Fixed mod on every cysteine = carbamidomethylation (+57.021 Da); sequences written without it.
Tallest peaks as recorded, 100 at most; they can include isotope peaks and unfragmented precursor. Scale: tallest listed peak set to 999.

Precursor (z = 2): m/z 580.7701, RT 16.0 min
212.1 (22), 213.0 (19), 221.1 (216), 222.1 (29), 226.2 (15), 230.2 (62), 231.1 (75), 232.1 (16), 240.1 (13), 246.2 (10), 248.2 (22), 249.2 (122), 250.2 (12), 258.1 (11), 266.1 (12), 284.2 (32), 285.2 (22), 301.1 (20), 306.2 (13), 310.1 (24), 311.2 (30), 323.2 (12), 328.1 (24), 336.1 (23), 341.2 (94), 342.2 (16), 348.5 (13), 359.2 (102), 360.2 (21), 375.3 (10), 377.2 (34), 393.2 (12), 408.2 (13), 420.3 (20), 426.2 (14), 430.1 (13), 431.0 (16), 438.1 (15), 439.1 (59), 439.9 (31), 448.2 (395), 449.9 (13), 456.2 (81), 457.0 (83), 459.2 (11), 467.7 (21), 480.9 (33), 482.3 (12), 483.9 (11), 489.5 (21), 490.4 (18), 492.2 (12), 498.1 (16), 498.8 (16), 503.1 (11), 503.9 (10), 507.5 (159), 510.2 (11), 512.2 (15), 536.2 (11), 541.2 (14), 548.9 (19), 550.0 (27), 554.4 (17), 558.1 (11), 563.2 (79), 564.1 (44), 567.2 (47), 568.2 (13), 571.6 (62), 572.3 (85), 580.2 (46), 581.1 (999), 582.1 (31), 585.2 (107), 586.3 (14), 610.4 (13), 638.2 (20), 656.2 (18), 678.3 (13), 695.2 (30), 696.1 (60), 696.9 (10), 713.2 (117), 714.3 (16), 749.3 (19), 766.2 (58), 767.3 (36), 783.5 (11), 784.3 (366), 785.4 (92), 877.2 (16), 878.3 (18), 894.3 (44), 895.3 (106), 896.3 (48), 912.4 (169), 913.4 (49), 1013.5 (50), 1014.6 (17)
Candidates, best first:
#1 FTQAQEDGHK 0.99
Chemical formula: C49H73N15O18
Theoretical neutral mass: 1159.5258 Da
Mass error: -0.1 ppm
Intensity explained: 54%
Backbone bonds with an ion: 8 of 9
From protein: Ketol-acid reductoisomerase (NADP(+)) (ilvC, P37253)
Position in protein: 53-62
Species: Bacillus subtilis
Order taken from the database: H9-K10
Peak identities: a2+ (221.1) | b2-H2O+ (231.1) | b2+ (249.2) | y2-H2O+ (266.1) | y2+ (284.2) | y3-H2O+ (323.2) | y3+ (341.2) | b3-H2O+ (359.2) | b3+ (377.2) | b4-H2O+ (430.1) | y4-NH3+ (439.1) | b4+ (448.2) | y4+ (456.2) | y8++ (457.0) | y9++ (507.5) | y5-H2O+ (567.2) | y5-H2O+ M+1 (568.2) | precursor-H2O++ (571.6) | y5+ (585.2) | y5+ M+1 (586.3) | y6+ (713.2) | y6+ M+1 (714.3) | y7-H2O+ (766.2) | y7+ (784.3) | y7+ M+1 (785.4) | y8-H2O+ (894.3) | y8-NH3+ (895.3) | y8-NH3+ M+1 (896.3) | y8+ (912.4) | y8+ M+1 (913.4) | y9+ (1013.5) | y9+ M+1 (1014.6)

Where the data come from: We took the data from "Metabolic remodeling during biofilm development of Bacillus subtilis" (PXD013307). The biological material was derived from Bacillus subtilis subsp. subtilis NCIB 3610 = ATCC 6051 = DSM 10. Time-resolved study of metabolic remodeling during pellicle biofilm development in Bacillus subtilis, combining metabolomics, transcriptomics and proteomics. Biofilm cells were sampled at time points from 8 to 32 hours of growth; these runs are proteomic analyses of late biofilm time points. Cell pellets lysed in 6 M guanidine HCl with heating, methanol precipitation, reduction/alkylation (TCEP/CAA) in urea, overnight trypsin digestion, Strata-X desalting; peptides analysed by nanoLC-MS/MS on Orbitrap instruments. Sample conditions: strain: NCIB 3610; material: pellicle biofilm cells; time: 32 h. Enzymatic digestion was performed using trypsin. Method used for fragmentation: HCD. Fragments were measured at unit resolution, so match them within 0.5 m/z.